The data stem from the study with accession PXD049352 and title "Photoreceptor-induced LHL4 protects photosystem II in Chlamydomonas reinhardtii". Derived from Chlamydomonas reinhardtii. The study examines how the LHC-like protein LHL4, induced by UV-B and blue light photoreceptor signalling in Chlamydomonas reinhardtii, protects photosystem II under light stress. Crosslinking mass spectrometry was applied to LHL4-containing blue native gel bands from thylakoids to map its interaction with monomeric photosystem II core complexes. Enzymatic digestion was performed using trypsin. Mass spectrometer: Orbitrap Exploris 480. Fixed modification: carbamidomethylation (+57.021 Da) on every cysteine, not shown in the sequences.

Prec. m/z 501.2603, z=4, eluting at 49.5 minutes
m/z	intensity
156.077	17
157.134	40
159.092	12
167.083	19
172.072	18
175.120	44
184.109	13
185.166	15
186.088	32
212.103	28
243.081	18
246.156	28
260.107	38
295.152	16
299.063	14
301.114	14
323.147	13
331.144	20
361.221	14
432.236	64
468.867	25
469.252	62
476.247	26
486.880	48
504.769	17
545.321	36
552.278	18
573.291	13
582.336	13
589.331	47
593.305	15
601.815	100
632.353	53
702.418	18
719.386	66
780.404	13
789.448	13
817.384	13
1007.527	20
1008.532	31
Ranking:
1. MQAILEAHTPPSGSLGAGHK (prob. 0.90)
Modified residues: none
Chemical formula: C86H140N26O27S
Mass error: +0.9 ppm
Share of listed intensity explained: 15%
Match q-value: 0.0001
Protein match: Photosystem I P700 chlorophyll a apoprotein A2 (psaB, P09144)
Protein positions: 302-321
Taxon: Chlamydomonas reinhardtii
Identified fragments: b2-NH3+ (243.081), b2+ (260.107), b3+ (331.144), y5+ (469.252), y6+ (582.336), y11+ (1007.527)
Apparently also in the isolation window: GNELLDSVR, charge 2, m/z 501.76; its peaks: b2+ (172.072), y1+ (175.120), b3+ (301.114), y3+ (361.221), y4+ (476.247), y5+ (589.331), y6+ (702.418)